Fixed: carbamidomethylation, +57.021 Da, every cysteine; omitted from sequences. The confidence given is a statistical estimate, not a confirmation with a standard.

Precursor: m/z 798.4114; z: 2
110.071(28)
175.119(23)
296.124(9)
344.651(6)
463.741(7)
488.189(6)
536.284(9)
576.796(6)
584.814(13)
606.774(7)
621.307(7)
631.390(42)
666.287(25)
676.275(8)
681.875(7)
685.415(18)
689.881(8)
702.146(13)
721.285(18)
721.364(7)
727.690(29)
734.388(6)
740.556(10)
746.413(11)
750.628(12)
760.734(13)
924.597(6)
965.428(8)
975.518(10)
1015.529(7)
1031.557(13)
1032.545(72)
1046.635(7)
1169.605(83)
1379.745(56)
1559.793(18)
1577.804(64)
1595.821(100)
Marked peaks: y1 at 175.12, y5 at 631.39, y6 at 746.41, y8 at 975.52, y9 at 1032.55, y10 at 1169.61, y12 at 1379.75, b6 at 621.31, b9 at 965.43, y9-NH3 at 1015.53, y10-NH3^2 at 576.80, b3-H2O at 296.12, precursor at 1595.82, Imm-H at 110.07
Ranking: {"ESPLHGTQN(deam)TINKR": "98%"}
Mods: deamidation on N9 | Precursor error: +1.2 ppm | Intensity explained: 58% | Protein: Avidin (AVD, P02701) | Residues: 70-83 | Organism: Gallus gallus | Observed mass: 1594.808 Da | Order not shown by the fragments: E1-S2, P3-L4, T7-Q8, T10-K13

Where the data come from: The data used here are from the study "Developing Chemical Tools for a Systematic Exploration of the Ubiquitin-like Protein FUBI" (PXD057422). In terms of species, the sample is from Homo sapiens. The sample: strain: HEK293T; material: cell lysate pulldown; extract: neutravidin affinity pulldown. The peptides come from proteins digested with trypsin. Instrument | Orbitrap Exploris 480. Fragment peaks have been charge-reduced to 1+ wherever their charge could be determined.